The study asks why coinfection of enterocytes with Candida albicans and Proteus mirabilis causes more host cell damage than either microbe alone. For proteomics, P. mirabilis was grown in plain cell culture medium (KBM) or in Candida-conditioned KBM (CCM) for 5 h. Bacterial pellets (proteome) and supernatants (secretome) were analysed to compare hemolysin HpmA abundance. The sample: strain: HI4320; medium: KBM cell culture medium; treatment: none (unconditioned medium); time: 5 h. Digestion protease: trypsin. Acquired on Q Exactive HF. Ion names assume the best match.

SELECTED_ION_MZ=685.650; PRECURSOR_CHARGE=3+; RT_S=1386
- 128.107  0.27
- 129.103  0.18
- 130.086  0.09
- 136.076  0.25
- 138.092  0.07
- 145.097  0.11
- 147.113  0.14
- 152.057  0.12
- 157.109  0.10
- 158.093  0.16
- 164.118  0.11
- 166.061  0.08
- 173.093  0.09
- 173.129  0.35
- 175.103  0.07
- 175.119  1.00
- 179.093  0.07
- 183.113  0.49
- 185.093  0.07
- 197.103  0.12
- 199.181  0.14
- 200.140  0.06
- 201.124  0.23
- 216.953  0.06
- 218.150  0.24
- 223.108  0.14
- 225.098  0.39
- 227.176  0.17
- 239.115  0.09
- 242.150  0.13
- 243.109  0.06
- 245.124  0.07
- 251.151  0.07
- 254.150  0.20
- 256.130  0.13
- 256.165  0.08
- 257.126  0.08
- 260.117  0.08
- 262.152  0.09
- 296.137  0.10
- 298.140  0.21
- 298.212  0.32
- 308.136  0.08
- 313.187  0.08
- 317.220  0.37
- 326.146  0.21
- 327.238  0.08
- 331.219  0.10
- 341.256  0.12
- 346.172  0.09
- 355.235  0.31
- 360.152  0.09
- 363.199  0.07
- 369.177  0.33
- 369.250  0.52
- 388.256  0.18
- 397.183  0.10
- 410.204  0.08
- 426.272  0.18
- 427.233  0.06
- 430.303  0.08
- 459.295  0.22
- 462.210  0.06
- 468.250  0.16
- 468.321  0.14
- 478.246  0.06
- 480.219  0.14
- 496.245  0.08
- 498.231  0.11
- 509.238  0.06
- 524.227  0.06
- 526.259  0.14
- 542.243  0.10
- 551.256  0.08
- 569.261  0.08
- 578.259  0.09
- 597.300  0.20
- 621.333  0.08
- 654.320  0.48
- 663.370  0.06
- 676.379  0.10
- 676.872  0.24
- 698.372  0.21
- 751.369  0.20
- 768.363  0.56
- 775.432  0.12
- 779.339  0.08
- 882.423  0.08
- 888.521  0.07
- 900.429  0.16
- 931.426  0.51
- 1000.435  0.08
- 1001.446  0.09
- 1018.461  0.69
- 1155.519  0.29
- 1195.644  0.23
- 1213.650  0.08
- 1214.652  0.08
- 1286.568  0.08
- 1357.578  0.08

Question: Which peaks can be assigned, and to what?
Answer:
  136.076 imm Y
  145.097 internal TA-CO
  157.109 y1-H2O
  158.093 y1-NH3
  173.093 internal TA
  173.129 a2
  175.119 y1
  183.113 b2-H2O
  197.103 internal SH-CO
  201.124 b2
  225.098 internal SH
  239.115 internal HT
  243.109 internal NGA
  245.124 y2-NH3
  254.150 b3-H2O
  262.152 y2
  296.137 internal ASH
  308.136 internal SHT-H2O
  326.146 internal SHT
  346.172 y3-NH3
  363.199 y3
  397.183 internal TASH
  478.246 b5-H2O
  509.238 y4-NH3
  526.259 y4
  569.261 y10-H2O^2+
  578.259 y10^2+
  597.300 b6
  654.320 y6
  751.369 b8-H2O
  768.363 y7
  882.423 b9-H2O
  900.429 b9
  931.426 y8
  1018.461 y9
  1155.519 y10
  1286.568 y11

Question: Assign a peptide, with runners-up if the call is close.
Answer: VTASHTTAMHSYNGAYTSR
Conf.: 99%
Looks chimeric with: RTSHITVVVSDR [z=2] - y7 775.432, y8 888.521, b11 1195.644, y11 1213.650